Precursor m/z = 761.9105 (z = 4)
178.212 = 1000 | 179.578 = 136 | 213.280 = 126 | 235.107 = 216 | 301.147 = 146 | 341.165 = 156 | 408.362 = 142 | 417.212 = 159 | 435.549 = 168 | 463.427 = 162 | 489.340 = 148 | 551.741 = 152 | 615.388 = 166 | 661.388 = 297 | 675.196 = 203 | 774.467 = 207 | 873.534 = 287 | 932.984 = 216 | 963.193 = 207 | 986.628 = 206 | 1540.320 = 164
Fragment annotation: y4 489.340, y6 +GD 661.388, y7 +I 774.467, y8 +V 873.534, y9 +I 986.628, a2 235.107
Sequence: FDSILGRLPQDVSLEGDDTIVIGDTKIK (prob. 60%)
Neutral mass: 3043.613 Da

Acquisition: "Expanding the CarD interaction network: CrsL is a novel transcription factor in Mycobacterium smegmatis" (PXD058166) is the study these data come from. The specimen is from Mycolicibacterium smegmatis. Recorded for this sample: material: cells; genotype: ApeB-FLAG; treatment: anhydrotetracycline induction; dose: 10 ng/mL anhydrotetracycline; time: stationary phase (24 h); medium: Middlebrook 7H9 with 0.2% glycerol and 0.05% Tween 80; extract: anti-FLAG immunoprecipitation eluate. The peptides result from digestion with trypsin. Spectra from Orbitrap Fusion Lumos, fragmentation method HCD.